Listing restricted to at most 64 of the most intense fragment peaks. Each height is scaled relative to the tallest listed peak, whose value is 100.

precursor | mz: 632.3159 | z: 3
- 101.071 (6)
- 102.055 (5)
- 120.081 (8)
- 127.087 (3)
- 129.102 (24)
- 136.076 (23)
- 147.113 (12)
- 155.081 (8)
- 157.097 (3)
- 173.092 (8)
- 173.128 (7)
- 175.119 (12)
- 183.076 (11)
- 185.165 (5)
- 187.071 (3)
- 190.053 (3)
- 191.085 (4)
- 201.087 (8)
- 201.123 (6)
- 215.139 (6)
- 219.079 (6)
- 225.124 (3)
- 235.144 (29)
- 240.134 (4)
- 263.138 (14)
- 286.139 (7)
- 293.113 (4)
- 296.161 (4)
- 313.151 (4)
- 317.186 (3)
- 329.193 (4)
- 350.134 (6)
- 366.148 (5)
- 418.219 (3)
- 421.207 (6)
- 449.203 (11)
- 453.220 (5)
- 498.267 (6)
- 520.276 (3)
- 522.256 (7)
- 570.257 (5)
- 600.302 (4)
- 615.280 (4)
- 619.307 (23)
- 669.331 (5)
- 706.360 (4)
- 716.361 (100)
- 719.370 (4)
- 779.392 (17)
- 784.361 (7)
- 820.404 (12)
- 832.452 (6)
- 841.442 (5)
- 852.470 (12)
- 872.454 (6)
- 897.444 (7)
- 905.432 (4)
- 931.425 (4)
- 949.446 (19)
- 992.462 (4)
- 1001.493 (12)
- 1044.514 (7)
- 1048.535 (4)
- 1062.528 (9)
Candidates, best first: {"SQLSMKASLENSLEETK": "medium, 75%", "none of these": "very low, 25%"}
Marked peaks:
- 101.071 (6) "imm(Q)"
- 102.055 (5) "imm(E)"
- 120.081 (8) "?"
- 127.087 (3) "?"
- 129.102 (24) "y1-18"
- 136.076 (23) "?"
- 147.113 (12) "y1"
- 155.081 (8) "?"
- 157.097 (3) "?"
- 173.092 (8) "?"
- 173.128 (7) "?"
- 175.119 (12) "?"
- 183.076 (11) "?"
- 185.165 (5) "?"
- 187.071 (3) "?"
- 190.053 (3) "?"
- 191.085 (4) "?"
- 201.087 (8) "?"
- 201.123 (6) "?"
- 215.139 (6) "?"
- 219.079 (6) "?"
- 225.124 (3) "?"
- 235.144 (29) "?"
- 240.134 (4) "?"
- 263.138 (14) "?"
- 286.139 (7) "?"
- 293.113 (4) "?"
- 296.161 (4) "?"
- 313.151 (4) "?"
- 317.186 (3) "?"
- 329.193 (4) "?"
- 350.134 (6) "?"
- 366.148 (5) "?"
- 418.219 (3) "?"
- 421.207 (6) "?"
- 449.203 (11) "?"
- 453.220 (5) "?"
- 498.267 (6) "?"
- 520.276 (3) "?"
- 522.256 (7) "?"
- 570.257 (5) "?"
- 600.302 (4) "?"
- 615.280 (4) "?"
- 619.307 (23) "?"
- 669.331 (5) "?"
- 706.360 (4) "y6"
- 716.361 (100) "?"
- 719.370 (4) "?"
- 779.392 (17) "?"
- 784.361 (7) "?"
- 820.404 (12) "y7"
- 832.452 (6) "?"
- 841.442 (5) "?"
- 852.470 (12) "?"
- 872.454 (6) "?"
- 897.444 (7) "?"
- 905.432 (4) "?"
- 931.425 (4) "?"
- 949.446 (19) "y8"
- 992.462 (4) "?"
- 1001.493 (12) "?"
- 1044.514 (7) "y9-18"
- 1048.535 (4) "?"
- 1062.528 (9) "y9"

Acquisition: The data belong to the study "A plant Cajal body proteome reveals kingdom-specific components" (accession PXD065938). The sample was prepared from Nicotiana benthamiana. Experimental condition: material: leaf nuclear fractions and isolated Cajal bodies; extract: fluorescence-activated sorted nuclei and particles, crosslink reversed; method: label-free, Orbitrap Exploris 480, top20 HCD; pooled peak list. Protein digestion was performed with trypsin. These are deconvoluted peaks, so an ion of higher charge, the precursor included, can appear at its 1+ m/z.